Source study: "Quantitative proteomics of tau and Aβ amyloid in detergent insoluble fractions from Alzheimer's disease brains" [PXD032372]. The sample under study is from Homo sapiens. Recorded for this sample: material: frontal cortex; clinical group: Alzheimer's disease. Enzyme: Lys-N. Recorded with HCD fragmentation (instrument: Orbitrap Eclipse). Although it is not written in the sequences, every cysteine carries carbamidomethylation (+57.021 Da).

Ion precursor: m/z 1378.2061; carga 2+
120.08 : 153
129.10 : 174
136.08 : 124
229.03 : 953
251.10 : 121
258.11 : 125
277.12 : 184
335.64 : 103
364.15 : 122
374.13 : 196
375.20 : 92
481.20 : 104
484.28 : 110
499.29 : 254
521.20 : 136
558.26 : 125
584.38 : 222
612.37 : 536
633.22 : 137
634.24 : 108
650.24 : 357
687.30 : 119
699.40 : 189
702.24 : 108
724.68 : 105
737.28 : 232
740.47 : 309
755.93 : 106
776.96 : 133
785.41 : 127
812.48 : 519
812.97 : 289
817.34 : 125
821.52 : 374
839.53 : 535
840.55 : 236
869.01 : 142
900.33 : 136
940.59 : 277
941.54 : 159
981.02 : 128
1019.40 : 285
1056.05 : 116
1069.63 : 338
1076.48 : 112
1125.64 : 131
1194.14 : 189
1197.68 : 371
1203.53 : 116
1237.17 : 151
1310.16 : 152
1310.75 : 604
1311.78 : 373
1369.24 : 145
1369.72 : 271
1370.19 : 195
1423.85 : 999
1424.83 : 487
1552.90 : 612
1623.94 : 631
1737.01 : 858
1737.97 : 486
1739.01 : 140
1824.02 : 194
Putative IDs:
1. KQEIIKVTEQLIEAISNGDFESYT	99%
Monoisotopic mass: 2754.3964 Da | Error: +0.5 ppm | Protein match: Calcium/calmodulin-dependent protein kinase type II subunit alpha (CAMK2A, Q9UQM7) | Measured neutral mass: 2754.398 Da | Stretches of unproven order: K1-I4, N17-T24
Peak annotations: {"120.08": "F immonium", "136.08": "Y immonium", "251.10": "internal SY", "258.11": "internal QE", "277.12": "internal FE", "364.15": "internal FES", "374.13": "internal SNGD", "481.20": "y4-H2O", "499.29": "b4", "584.38": "a5", "612.37": "b5", "740.47": "b6", "776.96": "b13²⁺", "812.48": "b14²⁺", "821.52": "b7-H2O", "839.53": "b7", "869.01": "b15²⁺", "940.59": "b8", "1019.40": "y9", "1069.63": "b9", "1197.68": "b10", "1203.53": "y11", "1310.16": "b23-NH3²⁺", "1310.75": "b11", "1423.85": "b12", "1552.90": "b13", "1623.94": "b14", "1737.01": "b15", "1824.02": "b16"}